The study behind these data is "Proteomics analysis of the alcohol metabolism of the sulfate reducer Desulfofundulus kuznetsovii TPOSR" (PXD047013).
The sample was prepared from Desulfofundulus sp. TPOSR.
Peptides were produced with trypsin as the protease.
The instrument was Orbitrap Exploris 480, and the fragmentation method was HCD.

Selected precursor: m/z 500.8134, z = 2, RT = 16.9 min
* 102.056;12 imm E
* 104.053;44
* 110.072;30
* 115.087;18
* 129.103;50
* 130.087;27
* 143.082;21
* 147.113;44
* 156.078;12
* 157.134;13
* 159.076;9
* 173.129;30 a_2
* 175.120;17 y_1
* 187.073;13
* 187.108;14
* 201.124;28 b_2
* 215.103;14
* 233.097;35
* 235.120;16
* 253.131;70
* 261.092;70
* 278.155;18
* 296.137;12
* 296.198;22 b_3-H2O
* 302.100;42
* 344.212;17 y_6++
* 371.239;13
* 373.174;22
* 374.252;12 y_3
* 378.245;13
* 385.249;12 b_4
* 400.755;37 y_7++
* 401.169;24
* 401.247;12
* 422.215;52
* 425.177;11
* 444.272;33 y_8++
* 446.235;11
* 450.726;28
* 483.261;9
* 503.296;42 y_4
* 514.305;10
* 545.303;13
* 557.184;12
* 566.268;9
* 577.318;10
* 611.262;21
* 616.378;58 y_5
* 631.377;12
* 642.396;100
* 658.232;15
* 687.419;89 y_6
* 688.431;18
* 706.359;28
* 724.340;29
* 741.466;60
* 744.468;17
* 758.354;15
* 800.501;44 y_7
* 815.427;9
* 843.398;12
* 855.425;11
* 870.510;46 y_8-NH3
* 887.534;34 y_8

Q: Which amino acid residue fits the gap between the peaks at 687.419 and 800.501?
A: A difference of 113.082 is observed; it matches leucine or isoleucine (L/I), residue mass 113.084.

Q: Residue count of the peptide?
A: A total of 9 residues.

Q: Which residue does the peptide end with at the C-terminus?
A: The residue is arginine (R).

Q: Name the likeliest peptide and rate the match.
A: LSLAIEKAR
Certainty: 99%
Other contenders: n/a

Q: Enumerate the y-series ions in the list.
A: y1, y3, y4, y5, y6, y7 and y8.

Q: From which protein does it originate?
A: NAD(P)-dependent iron-only hydrogenase diaphorase component flavoprotein (SAMN02745219_01251, A0A1M6EML6, Desulfofundulus thermosubterraneus), residues 247 to 255.

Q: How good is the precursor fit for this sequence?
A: Theoretical m/z 500.8111; mass error +4.6 ppm.